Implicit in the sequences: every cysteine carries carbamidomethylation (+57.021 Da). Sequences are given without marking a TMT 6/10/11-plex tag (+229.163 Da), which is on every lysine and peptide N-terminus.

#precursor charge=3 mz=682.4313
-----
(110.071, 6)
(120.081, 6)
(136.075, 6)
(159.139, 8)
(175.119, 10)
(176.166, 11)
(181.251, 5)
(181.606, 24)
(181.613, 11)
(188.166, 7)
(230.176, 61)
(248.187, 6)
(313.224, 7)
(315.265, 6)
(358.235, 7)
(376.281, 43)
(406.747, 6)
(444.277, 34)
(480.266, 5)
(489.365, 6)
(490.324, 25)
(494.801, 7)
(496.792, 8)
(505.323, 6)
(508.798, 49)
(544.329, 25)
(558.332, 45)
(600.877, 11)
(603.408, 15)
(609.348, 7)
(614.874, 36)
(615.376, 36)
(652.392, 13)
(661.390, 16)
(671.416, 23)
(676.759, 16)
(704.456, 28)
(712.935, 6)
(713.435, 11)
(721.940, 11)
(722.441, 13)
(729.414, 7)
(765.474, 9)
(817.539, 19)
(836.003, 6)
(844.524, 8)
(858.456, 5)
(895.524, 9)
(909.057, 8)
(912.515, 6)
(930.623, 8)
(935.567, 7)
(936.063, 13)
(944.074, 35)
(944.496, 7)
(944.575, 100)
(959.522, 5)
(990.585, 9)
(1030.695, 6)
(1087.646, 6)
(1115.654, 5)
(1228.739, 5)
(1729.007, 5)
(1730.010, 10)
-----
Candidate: QGKDEVILTLNK (secure, 99%)
Calculated mass: 2044.2501 Da | Error: +10.7 ppm | Backbone bonds with an ion: 9 of 11 | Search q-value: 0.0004 | Protein: DNA-directed RNA polymerase subunit alpha (rpoA, P0A7Z6) | Position in protein: 93-104 | Protein's organism: Escherichia coli | Termini: one end was not made by the enzyme | Order taken from the database: G2-D4
Identified fragments:
  358.235 b1
  376.281 y1
  444.277 b4^2
  490.324 y2
  508.798 b5^2
  558.332 b6^2
  603.408 y3
  614.874 b7^2
  615.376 b7^2 13C
  671.416 b8^2
  676.759 precursor-NH3^3
  704.456 y4
  712.935 b9-H2O^2
  713.435 b9-NH3^2
  721.940 b9^2
  722.441 b9^2 13C
  817.539 y5
  836.003 y11-NH3^2
  844.524 y11^2
  930.623 y6
  1115.654 b6
  1228.739 b7

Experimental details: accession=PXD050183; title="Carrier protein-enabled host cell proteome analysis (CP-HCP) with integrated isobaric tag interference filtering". The sample was sourced from Escherichia coli. Experimental condition: strain: DH5-alpha; material: cell lysate digest; medium: LB broth. Digested with trypsin. For these measurements the instrument was Orbitrap Fusion and fragmentation was done by HCD.